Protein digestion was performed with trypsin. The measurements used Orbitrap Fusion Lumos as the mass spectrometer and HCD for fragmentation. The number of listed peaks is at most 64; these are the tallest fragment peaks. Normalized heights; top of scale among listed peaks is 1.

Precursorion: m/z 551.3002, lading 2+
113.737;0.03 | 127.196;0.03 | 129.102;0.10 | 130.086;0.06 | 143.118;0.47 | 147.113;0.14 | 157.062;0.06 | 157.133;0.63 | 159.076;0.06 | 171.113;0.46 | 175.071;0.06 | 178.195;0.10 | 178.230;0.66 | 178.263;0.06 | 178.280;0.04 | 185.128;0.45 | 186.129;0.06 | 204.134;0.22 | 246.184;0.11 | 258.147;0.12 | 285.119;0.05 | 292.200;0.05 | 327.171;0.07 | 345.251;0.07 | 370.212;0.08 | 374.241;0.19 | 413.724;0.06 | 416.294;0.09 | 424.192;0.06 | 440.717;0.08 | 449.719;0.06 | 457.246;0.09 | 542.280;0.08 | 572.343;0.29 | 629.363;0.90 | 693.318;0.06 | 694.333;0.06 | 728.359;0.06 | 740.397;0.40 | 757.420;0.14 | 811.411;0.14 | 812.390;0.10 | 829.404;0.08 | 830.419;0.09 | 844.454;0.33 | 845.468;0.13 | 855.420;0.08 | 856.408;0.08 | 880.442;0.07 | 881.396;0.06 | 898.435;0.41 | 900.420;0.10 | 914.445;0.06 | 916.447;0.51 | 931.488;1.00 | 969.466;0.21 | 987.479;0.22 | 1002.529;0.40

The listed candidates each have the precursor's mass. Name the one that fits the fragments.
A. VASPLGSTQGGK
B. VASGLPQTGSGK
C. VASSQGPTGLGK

Pick C, VASSQGPTGLGK. Match counts for b and y ions: 7 for A, 7 for B and 12 for C.

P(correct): 0.99
Assignments:
ion	m/z
y1-H2O	129.102
y1-NH3	130.086
a2	143.118
y1	147.113
int(SS-H2O)	157.062
int(AS)	159.076
b2	171.113
int(SS)	175.071
y2	204.134
b3	258.147
b4-H2O	327.171
y8-H2O++	370.212
y4	374.241
y9-H2O++	413.724
y10-H2O++	457.246
y6	572.343
y7	629.363
b8	728.359
y8-NH3	740.397
y8	757.420
y9	844.454
y10	931.488
y11	1002.529